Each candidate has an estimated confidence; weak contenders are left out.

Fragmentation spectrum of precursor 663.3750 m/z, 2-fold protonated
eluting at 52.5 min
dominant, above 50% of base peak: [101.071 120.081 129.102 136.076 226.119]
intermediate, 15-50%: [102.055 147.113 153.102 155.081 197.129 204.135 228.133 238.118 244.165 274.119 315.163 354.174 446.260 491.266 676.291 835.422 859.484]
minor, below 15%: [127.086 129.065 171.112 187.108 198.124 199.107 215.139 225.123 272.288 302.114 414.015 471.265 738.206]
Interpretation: (+57.02)-APGAISVQVLEGK, 0.80
Measured neutral mass: 1324.735 Da
What each peak is:
101.071	a1
226.119	b2
129.102	y1-H2O
859.484	y8
147.113	y1
102.055	immonium E
204.135	y2
155.081	internal-PG
446.260	y4
354.174	b4
315.163	y3-H2O
228.133	internal-VQ
198.124	a2
187.108	y2-NH3
127.086	internal-PG-CO
129.065	b1

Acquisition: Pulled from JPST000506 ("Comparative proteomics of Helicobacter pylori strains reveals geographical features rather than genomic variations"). Recorded for this sample: organism: Helicobacter pylori. Enzyme used for proteolysis: trypsin.